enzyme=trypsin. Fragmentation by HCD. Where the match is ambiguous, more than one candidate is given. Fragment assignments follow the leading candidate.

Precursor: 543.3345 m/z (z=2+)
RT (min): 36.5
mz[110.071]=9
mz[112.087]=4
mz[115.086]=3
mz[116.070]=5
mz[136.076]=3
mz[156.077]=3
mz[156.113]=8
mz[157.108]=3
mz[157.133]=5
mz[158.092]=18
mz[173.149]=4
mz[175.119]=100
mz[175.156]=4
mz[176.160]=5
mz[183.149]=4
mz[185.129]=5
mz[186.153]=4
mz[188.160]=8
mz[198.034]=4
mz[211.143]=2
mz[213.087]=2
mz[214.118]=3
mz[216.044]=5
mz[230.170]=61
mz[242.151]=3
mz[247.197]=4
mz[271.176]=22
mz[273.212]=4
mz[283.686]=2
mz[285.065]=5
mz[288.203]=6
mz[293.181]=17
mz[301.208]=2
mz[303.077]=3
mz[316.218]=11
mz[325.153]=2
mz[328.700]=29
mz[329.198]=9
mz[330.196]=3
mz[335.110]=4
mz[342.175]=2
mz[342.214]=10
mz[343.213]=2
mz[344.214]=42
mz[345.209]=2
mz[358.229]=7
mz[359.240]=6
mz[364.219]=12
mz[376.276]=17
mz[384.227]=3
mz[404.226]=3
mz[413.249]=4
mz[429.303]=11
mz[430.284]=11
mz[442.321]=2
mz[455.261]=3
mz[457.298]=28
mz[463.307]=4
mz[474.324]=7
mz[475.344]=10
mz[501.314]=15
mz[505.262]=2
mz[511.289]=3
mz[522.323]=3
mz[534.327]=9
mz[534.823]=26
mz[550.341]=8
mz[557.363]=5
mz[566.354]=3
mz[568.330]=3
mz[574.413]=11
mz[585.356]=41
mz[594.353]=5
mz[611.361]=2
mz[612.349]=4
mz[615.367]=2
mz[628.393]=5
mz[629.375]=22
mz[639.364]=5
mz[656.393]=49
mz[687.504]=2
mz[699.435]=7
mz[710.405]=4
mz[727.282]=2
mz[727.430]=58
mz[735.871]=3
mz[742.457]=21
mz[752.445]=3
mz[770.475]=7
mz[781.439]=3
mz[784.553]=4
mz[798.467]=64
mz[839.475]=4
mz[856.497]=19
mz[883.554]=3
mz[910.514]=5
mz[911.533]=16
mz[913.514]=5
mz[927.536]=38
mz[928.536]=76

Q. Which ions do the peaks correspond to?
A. y1 = 175.119, b6 = 798.467, tag ion = 230.170, b5 = 727.430, b4 = 656.393, b1 = 344.214, b3 = 585.356, b2 = 457.298, parent-NH3^2 = 534.823, y2-NH3 = 271.176, y6 = 629.375, y7 = 742.457, y1-NH3 = 158.092, y5 = 501.314, a2 = 429.303, a1 = 316.218, y3-NH3 = 342.214, parent-H2O^2 = 534.327, a6 = 770.475, a5 = 699.435, y3 = 359.240, y2 = 288.203, a3 = 557.363, int. AL = 185.129, b4-NH3 = 639.364, int. AL-CO = 157.133, immonium R-NH3 = 112.087, y6-NH3 = 612.349, y4-NH3 = 413.249, b5-NH3 = 710.405, int. AAA = 214.118, int. LQ = 242.151, b3-NH3 = 568.330, y1-H2O = 157.108, int. LQAA = 384.227, b6-NH3 = 781.439, int. QAAA = 342.175

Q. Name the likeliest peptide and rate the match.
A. (+229.16)-NLQAAALR
Estimated probability: 99%

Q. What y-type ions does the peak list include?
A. y1, y2, y3, y5, y6 and y7.